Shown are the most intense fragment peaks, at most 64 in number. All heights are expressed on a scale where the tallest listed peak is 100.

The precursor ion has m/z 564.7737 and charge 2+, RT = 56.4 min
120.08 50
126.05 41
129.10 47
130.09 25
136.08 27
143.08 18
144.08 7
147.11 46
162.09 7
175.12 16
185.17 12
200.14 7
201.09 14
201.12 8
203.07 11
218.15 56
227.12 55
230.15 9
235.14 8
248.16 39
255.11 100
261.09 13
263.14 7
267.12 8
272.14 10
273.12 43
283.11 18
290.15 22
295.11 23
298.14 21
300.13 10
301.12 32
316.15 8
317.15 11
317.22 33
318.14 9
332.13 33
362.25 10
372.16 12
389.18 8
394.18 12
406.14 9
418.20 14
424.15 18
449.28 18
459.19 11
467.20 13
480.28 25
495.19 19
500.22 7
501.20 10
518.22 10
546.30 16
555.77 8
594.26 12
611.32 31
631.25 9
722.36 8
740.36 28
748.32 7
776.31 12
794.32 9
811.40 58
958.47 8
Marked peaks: 120.08 imm F, 129.10 y1-H2O, 130.09 y1-NH3, 136.08 imm Y, 143.08 a1, 147.11 y1, 200.14 y2-H2O, 201.09 internal AE, 201.12 y2-NH3, 218.15 y2, 235.14 internal YV-CO, 261.09 internal EM, 263.14 internal YV, 267.12 internal MY-CO, 290.15 a2, 295.11 internal MY, 300.13 b2-H2O, 301.12 b2-NH3, 317.22 y3, 318.14 b2, 332.13 internal AEM, 372.16 b3-NH3, 389.18 b3, 394.18 internal MYV, 406.14 internal EMY-H2O, 424.15 internal EMY, 480.28 y4, 495.19 internal AEMY, 500.22 b4-H2O, 501.20 b4-NH3, 518.22 b4, 555.77 prec-H2O++, 611.32 y5, 631.25 b5-H2O, 722.36 y6-H2O, 740.36 y6, 794.32 b6-H2O, 811.40 y7, 958.47 y8
Putative IDs:
#1 [Acetyl]-QFAEMYVAK [very strong]
PTMs: acetylation on the N-terminus
Chemical formula: C52H77N11O15S
Monoisotopic mass: 1127.5321 Da
Precursor error: +0.6 ppm
Intensity explained: 60%
Bond coverage: 8 of 8
Organism: Homo sapiens
Residues the ladder does not order: none

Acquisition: Sampled organism(s): Homo sapiens. Conditions of this sample: clinical group: histologically normal; time: adult; material: testis; extract: SDS-PAGE gel protein fractionation; method: gel fractionation, LTQ Orbitrap Elite; fraction: 08. The protease here was trypsin. Fragmentation was done with HCD.